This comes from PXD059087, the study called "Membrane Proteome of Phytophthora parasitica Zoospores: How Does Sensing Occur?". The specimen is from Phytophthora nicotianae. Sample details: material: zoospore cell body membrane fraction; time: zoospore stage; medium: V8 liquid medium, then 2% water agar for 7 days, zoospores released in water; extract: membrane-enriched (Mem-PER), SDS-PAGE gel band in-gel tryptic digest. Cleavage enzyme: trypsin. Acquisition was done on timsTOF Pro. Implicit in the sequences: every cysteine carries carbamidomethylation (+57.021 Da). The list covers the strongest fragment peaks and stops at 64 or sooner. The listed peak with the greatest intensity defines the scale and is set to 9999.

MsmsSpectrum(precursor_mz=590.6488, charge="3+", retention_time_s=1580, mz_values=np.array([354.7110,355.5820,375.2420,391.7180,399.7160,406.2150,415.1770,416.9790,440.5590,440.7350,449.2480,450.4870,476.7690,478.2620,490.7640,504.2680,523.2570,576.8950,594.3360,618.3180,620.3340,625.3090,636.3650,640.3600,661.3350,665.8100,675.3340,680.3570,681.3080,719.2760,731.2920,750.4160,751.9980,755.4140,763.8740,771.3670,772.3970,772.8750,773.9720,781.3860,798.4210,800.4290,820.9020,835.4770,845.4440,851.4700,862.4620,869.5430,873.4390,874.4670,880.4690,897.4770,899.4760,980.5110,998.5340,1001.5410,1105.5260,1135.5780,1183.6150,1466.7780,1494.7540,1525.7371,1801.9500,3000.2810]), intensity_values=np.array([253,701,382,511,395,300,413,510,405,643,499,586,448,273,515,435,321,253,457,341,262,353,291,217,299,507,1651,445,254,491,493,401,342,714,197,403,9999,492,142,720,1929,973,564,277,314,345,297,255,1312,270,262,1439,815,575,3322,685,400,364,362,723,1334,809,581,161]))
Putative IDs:
1. FKVPYYVTPGSEQVR [firm, 99%]
Formula: C83H124N20O23 | Calculated monoisotopic mass: 1768.9148 Da | Error: +5.5 ppm | Intensity explained: 57% | Backbone bonds with an ion: 9 of 14 | Residues whose order the peaks leave open: F1-K2, P4-Y5, E12-R15
Peak assignments: 375.24 is b(3); 399.72 is b(6)(2+); 440.74 is b(7)-17(2+); 449.25 is b(7)(2+); 490.76 is b(8)-18(2+); 523.26 is int(VPYY); 618.32 is y(5); 620.33 is b(11)(2+); 675.33 is y(6); 772.40 is y(7); 781.39 is b(6)-17; 798.42 is b(6); 873.44 is y(8); 880.47 is b(7)-17; 897.48 is b(7); 980.51 is b(8)-18; 998.53 is b(8); 1135.58 is y(10); 1494.75 is y(13)